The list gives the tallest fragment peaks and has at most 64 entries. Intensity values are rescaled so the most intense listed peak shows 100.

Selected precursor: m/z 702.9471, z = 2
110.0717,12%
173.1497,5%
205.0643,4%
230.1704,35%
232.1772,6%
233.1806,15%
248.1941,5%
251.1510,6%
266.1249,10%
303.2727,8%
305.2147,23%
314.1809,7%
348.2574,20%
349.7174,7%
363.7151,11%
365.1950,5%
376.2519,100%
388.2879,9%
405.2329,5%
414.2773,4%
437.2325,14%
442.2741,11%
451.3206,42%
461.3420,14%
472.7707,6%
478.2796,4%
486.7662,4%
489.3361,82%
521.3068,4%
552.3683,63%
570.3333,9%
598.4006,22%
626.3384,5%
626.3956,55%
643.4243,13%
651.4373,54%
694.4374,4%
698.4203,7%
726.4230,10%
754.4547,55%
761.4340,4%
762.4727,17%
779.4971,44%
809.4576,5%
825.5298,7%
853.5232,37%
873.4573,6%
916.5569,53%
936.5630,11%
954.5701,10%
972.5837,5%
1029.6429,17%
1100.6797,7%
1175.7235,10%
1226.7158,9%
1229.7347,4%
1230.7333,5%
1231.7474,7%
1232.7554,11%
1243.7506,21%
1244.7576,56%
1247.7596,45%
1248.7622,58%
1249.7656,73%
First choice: (tmtpro)-AIHQVTK(tmtpro), 0.99
Modifications: a TMTpro tag on the N-terminus and a TMTpro tag on K7; Chemical formula: C51[13C]14H111N13[15N]4O16; Theoretical neutral mass: 1403.8746 Da; Explained intensity: 59%; Bond coverage: 6 of 6; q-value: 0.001; Measured neutral mass: 1403.880 Da; Order not shown by the fragments: none
Assigned peaks:
110.0717 H immonium
251.1510 int IH
266.1249 int HQ
305.2147 intact tag
348.2574 a1
365.1950 int HQV
376.2519 b1
451.3206 y1
461.3420 a2
478.2796 int IHQV
489.3361 b2
552.3683 y2
598.4006 a3
626.3956 b3
651.4373 y3
694.4374 p-NH3^2
754.4547 b4
762.4727 y4-NH3
779.4971 y4
825.5298 a5
853.5232 b5
916.5569 y5
936.5630 b6-H2O
954.5701 b6
1029.6429 y6

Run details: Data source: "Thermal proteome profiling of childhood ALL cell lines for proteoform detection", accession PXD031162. Source species: Homo sapiens. Recorded for this sample: material: cells; health: childhood B cell precursor acute lymphoblastic leukemia; extract: soluble protein after heat treatment; fraction: 57. For digestion, trypsin was used. Instrument and fragmentation method: Q Exactive HF, HCD.